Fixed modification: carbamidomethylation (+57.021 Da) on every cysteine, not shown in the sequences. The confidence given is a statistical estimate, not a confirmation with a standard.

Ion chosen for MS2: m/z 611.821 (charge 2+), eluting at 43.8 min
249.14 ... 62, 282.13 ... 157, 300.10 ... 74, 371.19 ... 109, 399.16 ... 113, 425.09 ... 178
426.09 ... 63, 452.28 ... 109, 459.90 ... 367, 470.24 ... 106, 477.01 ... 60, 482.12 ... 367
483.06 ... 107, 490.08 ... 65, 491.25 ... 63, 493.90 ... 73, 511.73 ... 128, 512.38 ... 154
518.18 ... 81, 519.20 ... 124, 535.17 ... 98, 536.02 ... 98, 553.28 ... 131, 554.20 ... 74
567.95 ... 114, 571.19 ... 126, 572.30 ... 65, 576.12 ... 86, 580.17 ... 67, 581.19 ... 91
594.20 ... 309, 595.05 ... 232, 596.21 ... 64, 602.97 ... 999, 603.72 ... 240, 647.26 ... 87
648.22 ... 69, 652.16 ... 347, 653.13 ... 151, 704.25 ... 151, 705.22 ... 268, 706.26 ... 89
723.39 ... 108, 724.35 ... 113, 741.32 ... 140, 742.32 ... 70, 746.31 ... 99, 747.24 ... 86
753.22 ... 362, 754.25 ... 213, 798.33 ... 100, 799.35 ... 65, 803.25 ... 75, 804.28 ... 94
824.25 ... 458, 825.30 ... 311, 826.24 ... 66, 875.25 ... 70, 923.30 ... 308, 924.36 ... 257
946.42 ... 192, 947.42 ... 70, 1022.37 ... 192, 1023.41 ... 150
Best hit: VTVVATGIGM[+31.9898]DK - 0.90
Molecular formula: C51H91N13O19S
Matched intensity: 56%
Cleavages seen: 7 of 11
Source protein: Cell division protein FtsZ (ftsZ, P0A9A8)
Taxon: Escherichia coli
Neutral mass: 1221.627 Da
Order taken from the database: V1-T2, G7-I8, M10-K12
Matched peaks: b3-H2O 282.13 | b3 300.10 | a4 371.19 | b4 399.16 | y3 425.09 | y3 iso1 426.09 | b5 470.24 | y4 482.12 | y4 iso1 483.06 | y10^2+ 511.73 | b6-H2O or y11-H2O^2+ 553.28 | b6 571.19 | precursor-H2O^2+ 602.97 | y6 652.16 | y6 iso1 653.13 | b8-H2O 723.39 | b8 741.32 | b8 iso1 742.32 | y7 753.22 | y7 iso1 754.25 | b9 798.33 | b9 iso1 799.35 | y8 824.25 | y8 iso1 825.30 | y9 923.30 | y10 1022.37 | y10 iso1 1023.41

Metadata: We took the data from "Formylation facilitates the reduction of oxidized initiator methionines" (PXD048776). The analysed material came from Escherichia coli. Digested with trypsin. The peptide ions were fragmented by CID. The fragment scans are low resolution (about ±0.5 m/z).